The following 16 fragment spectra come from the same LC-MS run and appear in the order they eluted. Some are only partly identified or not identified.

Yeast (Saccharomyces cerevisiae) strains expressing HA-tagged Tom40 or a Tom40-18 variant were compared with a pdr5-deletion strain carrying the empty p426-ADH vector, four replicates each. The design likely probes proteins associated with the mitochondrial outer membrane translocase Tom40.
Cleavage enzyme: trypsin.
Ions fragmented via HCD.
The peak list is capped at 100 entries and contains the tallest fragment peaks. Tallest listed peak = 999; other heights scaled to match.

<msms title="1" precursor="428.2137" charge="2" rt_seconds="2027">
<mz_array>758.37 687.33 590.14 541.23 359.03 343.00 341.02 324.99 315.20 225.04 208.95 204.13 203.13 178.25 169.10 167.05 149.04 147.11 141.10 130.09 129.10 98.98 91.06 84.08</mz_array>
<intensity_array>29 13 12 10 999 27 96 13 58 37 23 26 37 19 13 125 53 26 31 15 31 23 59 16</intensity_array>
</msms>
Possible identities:
1. PADDAAPAK (0.85)
Calculated mass: 854.4134 Da
Error: -0.6 ppm
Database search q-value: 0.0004
Residues whose order the peaks leave open: D3-A6, P7-A8
Matched peaks: [(84.08, "imm(K-NH3)"), (129.10, "y1-H2O"), (130.09, "y1-NH3"), (141.10, "a2"), (147.11, "y1"), (169.10, "b2"), (315.20, "y3"), (541.23, "b6"), (687.33, "y7"), (758.37, "y8")]

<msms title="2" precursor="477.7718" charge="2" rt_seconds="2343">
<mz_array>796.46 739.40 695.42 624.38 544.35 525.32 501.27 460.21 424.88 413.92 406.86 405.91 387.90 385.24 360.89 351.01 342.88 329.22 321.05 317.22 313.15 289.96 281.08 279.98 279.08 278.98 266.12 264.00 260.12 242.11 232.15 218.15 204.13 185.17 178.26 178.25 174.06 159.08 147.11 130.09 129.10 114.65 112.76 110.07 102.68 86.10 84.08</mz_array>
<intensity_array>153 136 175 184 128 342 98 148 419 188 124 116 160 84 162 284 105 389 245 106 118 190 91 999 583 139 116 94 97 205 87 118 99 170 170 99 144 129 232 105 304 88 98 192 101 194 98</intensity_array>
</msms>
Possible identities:
1. SATAVAHVKA (0.99)
Calculated mass: 953.5294 Da
Error: -0.4 ppm
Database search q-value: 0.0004
Residues whose order the peaks leave open: S1-A2, K9-A10
Matched peaks: [(84.08, "imm(K-NH3)"), (110.07, "imm(H)"), (159.08, "b2"), (218.15, "y2"), (242.11, "b3-H2O"), (260.12, "b3"), (313.15, "b4-H2O"), (317.22, "y3"), (501.27, "b6"), (525.32, "y5"), (624.38, "y6"), (695.42, "y7"), (796.46, "y8")]

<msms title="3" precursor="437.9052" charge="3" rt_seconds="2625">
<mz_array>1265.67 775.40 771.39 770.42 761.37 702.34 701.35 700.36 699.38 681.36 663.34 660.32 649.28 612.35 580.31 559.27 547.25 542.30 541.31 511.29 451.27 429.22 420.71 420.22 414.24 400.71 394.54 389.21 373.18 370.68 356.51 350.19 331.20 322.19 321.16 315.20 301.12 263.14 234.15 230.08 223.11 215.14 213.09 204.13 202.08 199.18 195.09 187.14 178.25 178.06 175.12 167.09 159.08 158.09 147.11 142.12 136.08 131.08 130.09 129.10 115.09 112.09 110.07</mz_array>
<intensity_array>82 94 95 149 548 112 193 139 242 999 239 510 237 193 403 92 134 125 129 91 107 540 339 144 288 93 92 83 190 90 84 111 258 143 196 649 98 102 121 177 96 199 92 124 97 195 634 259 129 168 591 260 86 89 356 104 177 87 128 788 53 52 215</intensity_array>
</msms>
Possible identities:
1. LKNDAASAGHISK (0.99)
Calculated mass: 1310.6943 Da
Error: -0.4 ppm
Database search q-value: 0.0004
Residues whose order the peaks leave open: L1-A5, G9-I11
Matched peaks: [(110.07, "imm(H)"), (129.10, "y1-H2O"), (130.09, "y1-NH3"), (147.11, "y1"), (234.15, "y2"), (263.14, "b5-NH3++"), (301.12, "int NDA"), (350.19, "y7++"), (541.31, "y5"), (542.30, "b5"), (612.35, "y6"), (699.38, "y7"), (700.36, "b7"), (770.42, "y8"), (771.39, "b8")]

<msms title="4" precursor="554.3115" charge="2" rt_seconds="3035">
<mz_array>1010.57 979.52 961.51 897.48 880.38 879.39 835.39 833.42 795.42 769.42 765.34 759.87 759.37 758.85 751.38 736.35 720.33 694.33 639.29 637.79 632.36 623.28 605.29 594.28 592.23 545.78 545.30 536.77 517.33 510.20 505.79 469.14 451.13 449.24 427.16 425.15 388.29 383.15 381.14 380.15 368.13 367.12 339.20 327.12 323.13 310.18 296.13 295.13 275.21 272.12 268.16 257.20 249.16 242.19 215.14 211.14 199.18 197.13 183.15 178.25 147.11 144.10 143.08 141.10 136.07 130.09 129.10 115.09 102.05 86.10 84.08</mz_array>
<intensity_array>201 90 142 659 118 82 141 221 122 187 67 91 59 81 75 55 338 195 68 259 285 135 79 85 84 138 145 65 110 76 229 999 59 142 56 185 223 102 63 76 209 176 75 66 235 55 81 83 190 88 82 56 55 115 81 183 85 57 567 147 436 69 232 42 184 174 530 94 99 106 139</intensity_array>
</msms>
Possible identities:
1. PLGAHEDIKK (0.99)
Calculated mass: 1106.6084 Da
Error: +0.0 ppm
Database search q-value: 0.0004
Residues whose order the peaks leave open: E6-D7
Matched peaks: [(84.08, "imm(K-NH3)"), (86.10, "imm(L/I)"), (102.05, "imm(E)"), (129.10, "y1-H2O"), (130.09, "y1-NH3"), (147.11, "y1"), (183.15, "a2"), (211.14, "b2"), (242.19, "int IK"), (257.20, "y2-H2O"), (268.16, "b3"), (275.21, "y2"), (339.20, "b4"), (388.29, "y3"), (449.24, "y8++"), (505.79, "y9++"), (545.30, "precursor-H2O++"), (632.36, "y5"), (720.33, "b7"), (769.42, "y6"), (833.42, "b8"), (897.48, "y8"), (961.51, "b9"), (1010.57, "y9")]

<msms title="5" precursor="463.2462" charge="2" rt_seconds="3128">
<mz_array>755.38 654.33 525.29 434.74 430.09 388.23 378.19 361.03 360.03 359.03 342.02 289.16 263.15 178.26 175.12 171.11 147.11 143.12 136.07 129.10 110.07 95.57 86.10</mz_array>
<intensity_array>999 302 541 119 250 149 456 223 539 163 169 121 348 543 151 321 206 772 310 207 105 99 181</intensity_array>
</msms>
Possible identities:
1. GITEHVNR (0.99)
Calculated mass: 924.4777 Da
Error: +0.1 ppm
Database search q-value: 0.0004
Residues whose order the peaks leave open: none
Matched peaks: [(86.10, "imm(L/I)"), (110.07, "imm(H)"), (143.12, "a2"), (171.11, "b2"), (175.12, "y1"), (263.15, "y4++"), (289.16, "y2"), (378.19, "y6++"), (388.23, "y3"), (434.74, "y7++"), (525.29, "y4"), (654.33, "y5"), (755.38, "y6")]

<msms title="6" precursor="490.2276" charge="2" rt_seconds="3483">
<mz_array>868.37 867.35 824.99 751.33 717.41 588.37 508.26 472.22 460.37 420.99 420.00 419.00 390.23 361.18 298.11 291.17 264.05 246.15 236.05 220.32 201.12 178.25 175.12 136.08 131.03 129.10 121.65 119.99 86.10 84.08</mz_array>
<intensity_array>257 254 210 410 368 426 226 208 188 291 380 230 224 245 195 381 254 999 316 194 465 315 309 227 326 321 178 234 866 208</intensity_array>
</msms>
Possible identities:
1. IDNEFN(deam)AR (0.98)
Calculated mass: 978.4407 Da
Error: -0.0 ppm
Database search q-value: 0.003
Residues whose order the peaks leave open: I1-D2, N3-F5
Matched peaks: [(86.10, "imm(L/I)"), (175.12, "y1"), (201.12, "a2"), (246.15, "y2"), (361.18, "y3"), (751.33, "y6")]

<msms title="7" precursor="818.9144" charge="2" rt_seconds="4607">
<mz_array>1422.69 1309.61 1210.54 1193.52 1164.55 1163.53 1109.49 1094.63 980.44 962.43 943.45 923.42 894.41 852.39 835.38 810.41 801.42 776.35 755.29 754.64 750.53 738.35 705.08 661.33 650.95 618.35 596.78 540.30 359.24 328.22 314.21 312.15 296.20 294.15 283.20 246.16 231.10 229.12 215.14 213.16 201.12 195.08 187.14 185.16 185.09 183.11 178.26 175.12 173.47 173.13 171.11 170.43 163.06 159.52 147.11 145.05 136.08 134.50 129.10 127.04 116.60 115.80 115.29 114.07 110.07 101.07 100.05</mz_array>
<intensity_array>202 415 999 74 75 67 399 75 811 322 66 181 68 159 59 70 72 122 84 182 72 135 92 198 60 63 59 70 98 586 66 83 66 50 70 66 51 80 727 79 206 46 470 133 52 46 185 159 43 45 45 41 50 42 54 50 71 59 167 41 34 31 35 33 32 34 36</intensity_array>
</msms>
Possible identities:
1. TILVTEGANTM(diox)DIAR (0.90)
Calculated mass: 1635.8138 Da
Error: +0.3 ppm
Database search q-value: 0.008
Residues whose order the peaks leave open: T1-I2, T10-D12
Matched peaks: [(173.13, "int VT-CO"), (175.12, "y1"), (183.11, "int VT-H2O"), (185.16, "int LV-CO"), (187.14, "a2"), (201.12, "int VT"), (213.16, "int LV"), (215.14, "b2"), (229.12, "int DI"), (231.10, "int TE"), (246.16, "y2"), (296.20, "int LVT-H2O"), (314.21, "int LVT"), (328.22, "b3"), (359.24, "y3"), (738.35, "y6"), (810.41, "precursor-NH3++"), (852.39, "y7"), (923.42, "y8"), (962.43, "y9-H2O"), (980.44, "y9"), (1109.49, "y10"), (1193.52, "y11-NH3"), (1210.54, "y11"), (1309.61, "y12"), (1422.69, "y13")]

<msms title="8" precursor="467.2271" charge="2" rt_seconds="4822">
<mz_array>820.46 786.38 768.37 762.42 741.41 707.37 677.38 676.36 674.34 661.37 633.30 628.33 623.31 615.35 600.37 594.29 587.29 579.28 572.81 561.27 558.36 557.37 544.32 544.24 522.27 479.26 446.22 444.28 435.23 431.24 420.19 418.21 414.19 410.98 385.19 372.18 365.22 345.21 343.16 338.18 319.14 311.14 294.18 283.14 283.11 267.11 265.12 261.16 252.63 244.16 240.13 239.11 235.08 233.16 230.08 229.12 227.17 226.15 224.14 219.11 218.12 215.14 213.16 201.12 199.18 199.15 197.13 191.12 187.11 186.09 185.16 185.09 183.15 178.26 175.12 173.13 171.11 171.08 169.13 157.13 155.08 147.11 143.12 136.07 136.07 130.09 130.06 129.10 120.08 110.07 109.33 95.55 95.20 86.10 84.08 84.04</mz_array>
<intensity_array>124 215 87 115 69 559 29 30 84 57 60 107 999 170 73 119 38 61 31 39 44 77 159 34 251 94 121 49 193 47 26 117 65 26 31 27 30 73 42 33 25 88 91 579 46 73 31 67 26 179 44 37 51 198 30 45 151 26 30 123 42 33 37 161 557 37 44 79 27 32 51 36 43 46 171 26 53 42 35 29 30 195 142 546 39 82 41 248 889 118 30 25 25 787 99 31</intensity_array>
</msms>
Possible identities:
1. FYTSPYR (0.99)
Calculated mass: 932.4392 Da
Error: +0.5 ppm
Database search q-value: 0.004
Residues whose order the peaks leave open: none
Matched peaks: [(120.08, "imm(F)"), (136.07, "imm(Y)"), (175.12, "y1"), (252.63, "y4-H2O++"), (283.14, "a2"), (311.14, "b2"), (338.18, "y2"), (418.21, "y3-NH3"), (435.23, "y3"), (522.27, "y4"), (623.31, "y5"), (768.37, "y6-H2O"), (786.38, "y6")]

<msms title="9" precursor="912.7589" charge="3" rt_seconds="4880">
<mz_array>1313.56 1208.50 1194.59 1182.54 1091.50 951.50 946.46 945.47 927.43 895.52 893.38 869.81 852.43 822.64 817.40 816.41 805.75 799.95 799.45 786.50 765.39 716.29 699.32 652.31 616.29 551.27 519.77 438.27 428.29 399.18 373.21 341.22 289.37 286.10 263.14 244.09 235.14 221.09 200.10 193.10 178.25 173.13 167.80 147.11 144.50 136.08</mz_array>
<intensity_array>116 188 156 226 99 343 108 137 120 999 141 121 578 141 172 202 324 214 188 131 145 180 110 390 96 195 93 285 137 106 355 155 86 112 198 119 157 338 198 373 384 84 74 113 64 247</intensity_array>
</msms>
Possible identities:
1. VYTM[+15.9949]SPTKEEMTQNEVSITC[+71.0371]MVK (0.80)
2. VYTMSPTKEEM[+15.9949]TQNEVSITC[+71.0371]MVK (0.05)
Matched peaks for the leading candidate: [(136.08, "imm(Y)"), (147.11, "y1"), (235.14, "a2"), (263.14, "b2"), (551.27, "y4"), (652.31, "y5"), (765.39, "y6"), (852.43, "y7"), (893.38, "b15++"), (951.50, "y8"), (1182.54, "b10"), (1194.59, "y10"), (1313.56, "b11")]

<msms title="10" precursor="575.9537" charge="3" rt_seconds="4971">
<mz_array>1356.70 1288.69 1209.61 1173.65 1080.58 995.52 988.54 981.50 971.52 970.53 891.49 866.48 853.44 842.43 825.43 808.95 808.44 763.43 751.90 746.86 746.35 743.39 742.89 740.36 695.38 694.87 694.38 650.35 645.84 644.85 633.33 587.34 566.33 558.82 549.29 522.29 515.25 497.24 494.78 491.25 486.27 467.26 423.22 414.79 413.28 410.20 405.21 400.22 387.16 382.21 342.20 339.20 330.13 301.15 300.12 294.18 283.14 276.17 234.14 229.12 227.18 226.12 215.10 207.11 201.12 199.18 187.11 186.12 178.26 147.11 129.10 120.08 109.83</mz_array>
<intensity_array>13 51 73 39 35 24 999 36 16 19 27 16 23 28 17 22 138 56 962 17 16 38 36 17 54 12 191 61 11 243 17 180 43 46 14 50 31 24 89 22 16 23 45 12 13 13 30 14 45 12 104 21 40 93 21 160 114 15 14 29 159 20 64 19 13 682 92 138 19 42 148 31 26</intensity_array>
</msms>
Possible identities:
1. LDKEEEQDLIMFSK with an M+1 precursor (0.50)
Matched peaks: [(120.08, "imm(F)"), (129.10, "y1-H2O"), (147.11, "y1"), (201.12, "a2"), (229.12, "b2"), (234.14, "y2"), (339.20, "b3-H2O"), (491.25, "y8++"), (740.36, "y12-NH3++"), (746.35, "b12++"), (853.44, "y7"), (981.50, "y8")]

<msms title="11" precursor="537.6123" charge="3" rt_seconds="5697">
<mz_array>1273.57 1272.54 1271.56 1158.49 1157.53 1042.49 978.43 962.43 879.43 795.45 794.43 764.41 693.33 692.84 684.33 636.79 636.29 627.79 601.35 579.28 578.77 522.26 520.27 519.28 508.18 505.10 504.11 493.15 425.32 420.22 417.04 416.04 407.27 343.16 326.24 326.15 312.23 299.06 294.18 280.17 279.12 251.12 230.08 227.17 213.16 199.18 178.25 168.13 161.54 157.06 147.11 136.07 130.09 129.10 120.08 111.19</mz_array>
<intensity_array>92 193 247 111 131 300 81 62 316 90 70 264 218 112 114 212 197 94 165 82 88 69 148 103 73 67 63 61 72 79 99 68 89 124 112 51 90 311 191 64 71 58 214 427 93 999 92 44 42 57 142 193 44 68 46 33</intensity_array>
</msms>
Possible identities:
1. ILLN(deam)NYDYGHLFK (0.50)
2. ILLNN(deam)YDYGHLFK (0.45)
Matched peaks for the leading candidate: [(120.08, "imm(F)"), (129.10, "y1-H2O"), (130.09, "y1-NH3"), (136.07, "imm(Y)"), (147.11, "y1"), (199.18, "a2"), (227.17, "b2"), (230.08, "int N(deam)N"), (294.18, "y2"), (578.77, "y9++"), (601.35, "y5"), (636.29, "y10++"), (636.79, "y10++ isotope"), (764.41, "y6"), (879.43, "y7"), (1042.49, "y8"), (1271.56, "y10")]

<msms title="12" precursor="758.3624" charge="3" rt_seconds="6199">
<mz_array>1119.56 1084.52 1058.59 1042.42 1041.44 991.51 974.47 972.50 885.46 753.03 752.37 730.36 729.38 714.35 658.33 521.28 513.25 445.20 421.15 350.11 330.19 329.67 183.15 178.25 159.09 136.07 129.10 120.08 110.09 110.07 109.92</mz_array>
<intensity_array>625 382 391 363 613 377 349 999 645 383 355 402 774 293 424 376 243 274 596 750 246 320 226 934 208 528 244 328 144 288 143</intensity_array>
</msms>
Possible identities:
1. DN(-nh3)HATYQLDLFSGVAHGFAAR (0.40)
Matched peaks: [(110.07, "imm(H)"), (120.08, "imm(F)"), (136.07, "imm(Y)"), (329.67, "y6++"), (350.11, "b3"), (421.15, "b4"), (521.28, "y5"), (658.33, "y6"), (729.38, "y7"), (752.37, "precursor-H2O+++"), (885.46, "y9"), (972.50, "y10"), (1041.44, "b9"), (1119.56, "y11")]

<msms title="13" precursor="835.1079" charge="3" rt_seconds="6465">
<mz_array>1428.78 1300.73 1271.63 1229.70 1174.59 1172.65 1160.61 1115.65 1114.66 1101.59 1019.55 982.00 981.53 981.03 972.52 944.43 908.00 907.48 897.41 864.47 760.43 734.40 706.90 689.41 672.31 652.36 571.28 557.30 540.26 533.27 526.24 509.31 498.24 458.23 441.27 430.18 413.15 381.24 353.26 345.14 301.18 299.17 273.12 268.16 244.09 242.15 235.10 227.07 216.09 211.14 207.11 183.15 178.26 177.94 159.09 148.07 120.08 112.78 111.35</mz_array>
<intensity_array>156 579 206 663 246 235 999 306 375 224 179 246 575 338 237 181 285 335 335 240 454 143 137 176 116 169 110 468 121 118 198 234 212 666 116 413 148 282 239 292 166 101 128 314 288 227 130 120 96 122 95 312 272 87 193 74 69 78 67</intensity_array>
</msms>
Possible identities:
1. QDWIFSGQLQAN(deam)GALIASLWRK (0.85)
Calculated mass: 2502.3019 Da
Error: -0.0 ppm
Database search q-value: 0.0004
Residues whose order the peaks leave open: Q1-D2, F5-L9, G13-I16, S18-K22
Matched peaks: [(120.08, "imm(F)"), (159.09, "imm(W)"), (216.09, "a2"), (227.07, "b2-NH3"), (244.09, "b2"), (273.12, "int SGQ"), (430.18, "b3"), (526.24, "b4-NH3"), (672.31, "b5-H2O"), (689.41, "y5"), (760.43, "y6"), (944.43, "b8-H2O"), (972.52, "y18-NH3++"), (981.03, "y18++"), (981.53, "y18++ isotope"), (1114.66, "y10"), (1229.70, "y11"), (1300.73, "y12"), (1428.78, "y13")]

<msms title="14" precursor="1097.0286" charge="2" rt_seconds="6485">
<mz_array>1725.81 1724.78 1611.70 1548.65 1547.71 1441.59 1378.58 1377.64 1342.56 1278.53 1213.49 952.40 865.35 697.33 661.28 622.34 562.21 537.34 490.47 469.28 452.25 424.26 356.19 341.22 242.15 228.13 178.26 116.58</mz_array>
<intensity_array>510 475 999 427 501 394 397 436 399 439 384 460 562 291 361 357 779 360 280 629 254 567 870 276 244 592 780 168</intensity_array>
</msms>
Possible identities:
1. AGINILGLVENMSGFVC[+71.0371]PNC[+71.0371] (0.65)
Matched peaks: [(242.15, "b3"), (341.22, "int INI"), (356.19, "b4"), (452.25, "b5-NH3"), (469.28, "b5"), (1213.49, "y10"), (1441.59, "y12"), (1611.70, "y14"), (1724.78, "y15")]

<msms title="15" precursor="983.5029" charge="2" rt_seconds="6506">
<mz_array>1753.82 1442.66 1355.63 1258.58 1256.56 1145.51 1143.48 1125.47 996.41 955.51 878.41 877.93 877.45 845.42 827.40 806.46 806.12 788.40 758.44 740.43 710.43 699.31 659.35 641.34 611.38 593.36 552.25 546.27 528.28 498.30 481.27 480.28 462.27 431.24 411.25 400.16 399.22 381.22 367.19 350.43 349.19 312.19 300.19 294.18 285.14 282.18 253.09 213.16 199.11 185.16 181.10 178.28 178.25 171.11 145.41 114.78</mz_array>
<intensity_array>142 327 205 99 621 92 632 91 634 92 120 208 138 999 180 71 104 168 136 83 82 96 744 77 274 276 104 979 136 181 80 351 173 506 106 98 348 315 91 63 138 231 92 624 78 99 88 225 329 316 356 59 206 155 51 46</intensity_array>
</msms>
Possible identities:
1. VLPTLSVLFC[+47.9847]GEIDHFK (0.40)
Matched peaks: [(171.11, "int PT-CO"), (181.10, "int PT-H2O"), (185.16, "a2"), (199.11, "int PT"), (213.16, "b2"), (253.09, "int DH"), (285.14, "int HF"), (294.18, "y2"), (300.19, "int LSV"), (312.19, "int LPT"), (399.22, "int PTLS"), (400.16, "int DHF"), (431.24, "y3"), (498.30, "int PTLSV"), (546.27, "y4"), (593.36, "b6-H2O"), (611.38, "b6"), (641.34, "y5-H2O"), (659.35, "y5"), (710.43, "b7"), (788.40, "y6"), (827.40, "y7-H2O"), (845.42, "y7"), (996.41, "y8"), (1125.47, "y9-H2O"), (1143.48, "y9"), (1256.56, "y10"), (1355.63, "y11"), (1442.66, "y12")]

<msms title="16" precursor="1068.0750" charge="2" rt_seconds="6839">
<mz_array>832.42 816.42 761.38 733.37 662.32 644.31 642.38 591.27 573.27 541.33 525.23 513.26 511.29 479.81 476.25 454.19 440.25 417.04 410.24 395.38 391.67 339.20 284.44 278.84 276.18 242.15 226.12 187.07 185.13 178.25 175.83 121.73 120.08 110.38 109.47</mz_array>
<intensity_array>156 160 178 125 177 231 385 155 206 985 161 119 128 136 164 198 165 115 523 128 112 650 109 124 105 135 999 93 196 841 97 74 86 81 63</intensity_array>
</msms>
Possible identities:
1. GEFTGVAVASFLQSVTPQLAL (0.90)
Calculated mass: 2134.1310 Da
Error: +2.1 ppm
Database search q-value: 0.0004
Residues whose order the peaks leave open: G1-E2, F3-V6, S10-V15, P17-L21
Matched peaks: [(120.08, "imm(F)"), (185.13, "y2-H2O"), (187.07, "b2"), (242.15, "int AVA"), (339.20, "int PQL"), (410.24, "int PQLA"), (440.25, "int TPQL"), (476.25, "int SFLQ"), (541.33, "y5"), (573.27, "b6-H2O"), (591.27, "b6"), (642.38, "y6"), (662.32, "b7"), (761.38, "b8"), (832.42, "b9")]